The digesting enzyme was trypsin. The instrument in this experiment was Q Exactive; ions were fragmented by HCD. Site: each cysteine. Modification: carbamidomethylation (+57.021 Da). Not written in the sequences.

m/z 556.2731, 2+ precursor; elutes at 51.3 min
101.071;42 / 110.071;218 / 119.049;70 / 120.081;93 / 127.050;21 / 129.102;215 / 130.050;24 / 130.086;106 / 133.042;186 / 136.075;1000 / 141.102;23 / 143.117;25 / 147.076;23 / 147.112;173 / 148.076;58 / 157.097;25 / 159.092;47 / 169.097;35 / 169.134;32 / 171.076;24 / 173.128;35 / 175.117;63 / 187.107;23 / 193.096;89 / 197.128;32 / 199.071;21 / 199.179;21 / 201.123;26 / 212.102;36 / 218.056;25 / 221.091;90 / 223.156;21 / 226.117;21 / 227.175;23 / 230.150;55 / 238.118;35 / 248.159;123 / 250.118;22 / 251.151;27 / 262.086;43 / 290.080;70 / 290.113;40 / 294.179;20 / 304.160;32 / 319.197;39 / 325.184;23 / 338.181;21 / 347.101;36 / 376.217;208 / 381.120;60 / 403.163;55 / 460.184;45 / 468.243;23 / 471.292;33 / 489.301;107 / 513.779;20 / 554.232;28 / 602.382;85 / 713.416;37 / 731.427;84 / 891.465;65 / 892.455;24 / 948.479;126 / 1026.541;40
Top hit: YGCELIGATK
Probability correct: 0.99
Lower-ranked matches: none close
Modified residues: only the fixed ones; Calculated monoisotopic mass: 1110.5379 Da; Error: -5.7 ppm; Neutral mass: 1110.532 Da; Order not shown by the fragments: none
Fragment ions:
101.071;42 <unassigned> / 110.071;218 <unassigned> / 119.049;70 <unassigned> / 120.081;93 <unassigned> / 127.050;21 <unassigned> / 129.102;215 <y1-H2O> / 130.050;24 <unassigned> / 130.086;106 <y1-NH3> / 133.042;186 <Imm-C(cam)> / 136.075;1000 <Imm-Y> / 141.102;23 <unassigned> / 143.117;25 <unassigned> / 147.076;23 <unassigned> / 147.112;173 <y1> / 148.076;58 <unassigned> / 157.097;25 <unassigned> / 159.092;47 <unassigned> / 169.097;35 <unassigned> / 169.134;32 <unassigned> / 171.076;24 <unassigned> / 173.128;35 <unassigned> / 175.117;63 <unassigned> / 187.107;23 <unassigned> / 193.096;89 <a2> / 197.128;32 <unassigned> / 199.071;21 <unassigned> / 199.179;21 <internal LI-CO> / 201.123;26 <unassigned> / 212.102;36 <unassigned> / 218.056;25 <internal GC> / 221.091;90 <b2> / 223.156;21 <unassigned> / 226.117;21 <unassigned> / 227.175;23 <internal LI> / 230.150;55 <y2-H2O> / 238.118;35 <unassigned> / 248.159;123 <y2> / 250.118;22 <unassigned> / 251.151;27 <unassigned> / 262.086;43 <internal CE-CO> / 290.080;70 <internal CE> / 290.113;40 <unassigned> / 294.179;20 <unassigned> / 304.160;32 <unassigned> / 319.197;39 <y3> / 325.184;23 <unassigned> / 338.181;21 <unassigned> / 347.101;36 <internal GCE> / 376.217;208 <y4> / 381.120;60 <b3> / 403.163;55 <internal CEL> / 460.184;45 <internal GCEL> / 468.243;23 <unassigned> / 471.292;33 <y5-H2O> / 489.301;107 <y5> / 513.779;20 <unassigned> / 554.232;28 <unassigned> / 602.382;85 <y6> / 713.416;37 <y7-H2O> / 731.427;84 <y7> / 891.465;65 <y8> / 892.455;24 <unassigned> / 948.479;126 <y9> / 1026.541;40 <unassigned>